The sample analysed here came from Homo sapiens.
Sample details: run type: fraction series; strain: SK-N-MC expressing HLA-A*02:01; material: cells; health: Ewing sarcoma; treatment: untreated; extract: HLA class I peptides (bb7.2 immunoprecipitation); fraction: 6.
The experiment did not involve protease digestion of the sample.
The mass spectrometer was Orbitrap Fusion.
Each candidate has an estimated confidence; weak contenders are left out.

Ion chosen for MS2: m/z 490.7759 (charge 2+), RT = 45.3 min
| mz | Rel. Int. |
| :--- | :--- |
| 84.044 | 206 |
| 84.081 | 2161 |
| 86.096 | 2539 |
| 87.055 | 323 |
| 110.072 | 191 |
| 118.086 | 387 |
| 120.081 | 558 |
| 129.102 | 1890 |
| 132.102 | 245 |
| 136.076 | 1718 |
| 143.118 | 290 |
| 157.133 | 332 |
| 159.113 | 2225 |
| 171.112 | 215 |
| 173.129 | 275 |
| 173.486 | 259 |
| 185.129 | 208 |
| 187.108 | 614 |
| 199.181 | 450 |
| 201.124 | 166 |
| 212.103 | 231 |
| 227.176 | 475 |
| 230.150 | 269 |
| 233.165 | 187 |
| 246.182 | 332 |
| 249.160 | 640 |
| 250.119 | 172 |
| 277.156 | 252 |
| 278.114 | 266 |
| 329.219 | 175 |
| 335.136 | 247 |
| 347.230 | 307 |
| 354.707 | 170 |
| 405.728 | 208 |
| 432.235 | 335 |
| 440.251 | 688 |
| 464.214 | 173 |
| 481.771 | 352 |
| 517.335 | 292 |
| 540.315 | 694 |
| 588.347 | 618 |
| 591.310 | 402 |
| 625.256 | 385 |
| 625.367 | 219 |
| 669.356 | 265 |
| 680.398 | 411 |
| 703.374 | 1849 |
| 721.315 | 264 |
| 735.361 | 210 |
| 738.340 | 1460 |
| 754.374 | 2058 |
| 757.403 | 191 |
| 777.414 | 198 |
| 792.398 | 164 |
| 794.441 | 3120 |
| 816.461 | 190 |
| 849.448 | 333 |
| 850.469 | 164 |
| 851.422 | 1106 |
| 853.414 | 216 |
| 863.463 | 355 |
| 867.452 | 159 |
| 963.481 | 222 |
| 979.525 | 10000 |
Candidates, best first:
  SVNYGITKV: very high
Modifications: none | Calculated monoisotopic mass: 979.5338 Da | Bond coverage: 6 of 8 | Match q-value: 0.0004 | Protein match: ALX homeobox protein 1 (ALX1, Q15699) | Species: Homo sapiens | Observed mass: 979.537 Da | Order not shown by the fragments: S1-V2, G5-I6
Fragment matches: 84.081 immonium K-NH3, 86.096 immonium L/I, 87.055 immonium N, 118.086 y1, 136.076 immonium Y, 159.113 a2, 187.108 b2, 246.182 y2, 329.219 y3-H2O, 335.136 int(NYG), 347.230 y3, 432.235 b8++, 464.214 b4, 481.771 prec-H2O++, 517.335 y5, 680.398 y6, 735.361 b7, 777.414 y7-NH3, 794.441 y7, 863.463 b8